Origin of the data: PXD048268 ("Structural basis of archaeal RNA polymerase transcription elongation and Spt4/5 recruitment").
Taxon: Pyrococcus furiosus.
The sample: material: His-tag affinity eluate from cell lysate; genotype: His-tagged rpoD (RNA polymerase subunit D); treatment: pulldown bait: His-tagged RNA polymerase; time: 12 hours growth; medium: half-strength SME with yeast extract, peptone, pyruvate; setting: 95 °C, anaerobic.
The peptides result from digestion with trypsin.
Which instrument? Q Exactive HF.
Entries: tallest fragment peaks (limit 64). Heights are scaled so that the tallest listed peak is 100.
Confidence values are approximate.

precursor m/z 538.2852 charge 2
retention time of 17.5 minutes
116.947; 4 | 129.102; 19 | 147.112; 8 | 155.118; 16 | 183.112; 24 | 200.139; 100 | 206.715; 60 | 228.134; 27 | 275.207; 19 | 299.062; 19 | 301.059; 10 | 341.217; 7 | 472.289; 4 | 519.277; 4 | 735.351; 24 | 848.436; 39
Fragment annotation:
- 147.112: y1 +K
- 275.207: y2 +K
- 519.277: y4 +ED
- 735.351: y6 +SE
- 848.436: y7 +L
- 228.134: b2 +NL
- 341.217: b3 +L
- 129.102: y1-H2O
- 200.139: a2
Sequences that fit: {"NLLSEEDKK": 0.99}
Molecular formula: C45H78N12O18
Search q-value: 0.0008